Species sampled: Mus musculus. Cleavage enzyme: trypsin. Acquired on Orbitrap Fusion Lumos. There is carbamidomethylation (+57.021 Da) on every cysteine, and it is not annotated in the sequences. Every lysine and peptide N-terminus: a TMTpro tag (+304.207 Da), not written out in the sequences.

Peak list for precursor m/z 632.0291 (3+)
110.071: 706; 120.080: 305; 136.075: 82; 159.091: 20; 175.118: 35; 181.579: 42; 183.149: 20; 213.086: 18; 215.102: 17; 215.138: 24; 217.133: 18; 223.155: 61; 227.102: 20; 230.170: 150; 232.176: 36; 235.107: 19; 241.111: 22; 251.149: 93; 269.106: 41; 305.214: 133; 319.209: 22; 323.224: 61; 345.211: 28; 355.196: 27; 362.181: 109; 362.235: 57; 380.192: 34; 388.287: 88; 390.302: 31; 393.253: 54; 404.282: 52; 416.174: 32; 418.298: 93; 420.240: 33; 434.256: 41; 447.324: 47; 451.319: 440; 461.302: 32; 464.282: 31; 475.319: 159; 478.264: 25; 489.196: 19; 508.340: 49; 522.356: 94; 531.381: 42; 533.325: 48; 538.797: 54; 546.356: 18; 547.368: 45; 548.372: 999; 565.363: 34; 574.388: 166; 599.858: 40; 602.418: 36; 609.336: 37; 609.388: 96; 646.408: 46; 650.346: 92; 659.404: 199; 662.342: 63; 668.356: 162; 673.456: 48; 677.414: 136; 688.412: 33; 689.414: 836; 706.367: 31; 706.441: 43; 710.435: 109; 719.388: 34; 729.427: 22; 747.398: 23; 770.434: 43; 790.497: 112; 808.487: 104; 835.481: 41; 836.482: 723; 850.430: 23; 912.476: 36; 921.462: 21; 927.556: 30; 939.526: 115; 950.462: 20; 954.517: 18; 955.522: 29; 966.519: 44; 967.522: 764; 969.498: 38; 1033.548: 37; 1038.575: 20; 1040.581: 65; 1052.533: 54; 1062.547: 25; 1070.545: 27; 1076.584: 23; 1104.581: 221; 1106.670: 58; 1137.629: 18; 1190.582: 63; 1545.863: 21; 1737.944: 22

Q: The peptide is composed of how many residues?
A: 11 amino acid residues.

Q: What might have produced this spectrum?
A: {"GLVDFMHLEPK": "confident, 99%"}

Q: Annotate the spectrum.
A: {"imm H": 110.071, "imm F": 120.080, "internal VD": 215.102, "internal HL-CO": 223.155, "internal EP": 227.102, "internal MH-CO": 241.111, "internal HL": 251.149, "internal MH": 269.106, "tag ion": 305.214, "internal HLE-H2O": 362.181, "b1": 362.235, "internal HLE": 380.192, "internal FMH": 416.174, "a2": 447.324, "y1": 451.319, "y5²⁺": 464.282, "b2": 475.319, "y2": 548.372, "b3": 574.388, "b8²⁺": 609.336, "y3-H2O": 659.404, "y3": 677.414, "b4": 689.414, "y4": 790.497, "a5": 808.487, "b5": 836.482, "y5": 927.556, "a6": 939.526, "b6": 967.522, "y6-H2O": 1040.581, "a7": 1076.584, "b7": 1104.581}

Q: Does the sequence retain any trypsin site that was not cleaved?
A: Zero.

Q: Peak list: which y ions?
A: y1, y2, y3, y4 and y5.

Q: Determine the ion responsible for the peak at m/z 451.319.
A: m/z 451.319 is labelled y1, which refers to the last residue (K), charge 1+.